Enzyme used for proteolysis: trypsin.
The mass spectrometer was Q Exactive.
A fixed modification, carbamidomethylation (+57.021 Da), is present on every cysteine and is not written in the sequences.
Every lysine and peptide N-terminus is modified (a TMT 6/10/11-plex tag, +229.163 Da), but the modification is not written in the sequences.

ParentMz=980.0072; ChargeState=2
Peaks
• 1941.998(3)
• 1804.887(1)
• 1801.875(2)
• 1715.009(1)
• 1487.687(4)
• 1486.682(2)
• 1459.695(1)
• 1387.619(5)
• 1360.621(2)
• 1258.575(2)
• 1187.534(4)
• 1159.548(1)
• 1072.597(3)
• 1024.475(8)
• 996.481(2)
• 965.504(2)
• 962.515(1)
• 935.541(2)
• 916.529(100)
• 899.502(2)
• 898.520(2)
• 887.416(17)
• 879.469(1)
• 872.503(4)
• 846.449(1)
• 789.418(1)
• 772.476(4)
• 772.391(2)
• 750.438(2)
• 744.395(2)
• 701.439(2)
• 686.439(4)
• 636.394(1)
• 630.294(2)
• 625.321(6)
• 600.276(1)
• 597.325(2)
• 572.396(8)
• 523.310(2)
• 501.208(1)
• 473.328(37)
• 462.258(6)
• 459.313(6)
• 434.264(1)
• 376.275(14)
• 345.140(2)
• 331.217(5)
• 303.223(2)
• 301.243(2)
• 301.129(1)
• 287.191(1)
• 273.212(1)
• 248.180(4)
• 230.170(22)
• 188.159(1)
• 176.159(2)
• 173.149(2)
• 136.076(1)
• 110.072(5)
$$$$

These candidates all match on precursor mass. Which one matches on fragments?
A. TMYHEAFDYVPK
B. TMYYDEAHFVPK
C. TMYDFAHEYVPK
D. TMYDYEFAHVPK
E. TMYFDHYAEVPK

TMYFDHYAEVPK, labeled E. Matching the b and y ions to the spectrum gives 8 for A, 8 for B, 10 for C, 8 for D and 17 for E.

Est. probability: 99%
Assigned peaks: {"y1": 376.275, "y2": 473.328, "y3": 572.396, "y4": 701.439, "y5": 772.476, "y6": 935.541, "y7": 1072.597, "b1": 331.217, "b2": 462.258, "b3": 625.321, "b4": 772.391, "b5": 887.416, "b6": 1024.475, "b7": 1187.534, "b8": 1258.575, "b9": 1387.619, "b10": 1486.682, "a1": 303.223, "a2": 434.264, "a3": 597.325, "a4": 744.395, "a6": 996.481, "a7": 1159.548, "int. HY": 301.129, "int. HYAE": 501.208, "immonium H": 110.072, "immonium Y": 136.076, "cleaved tag": 230.170}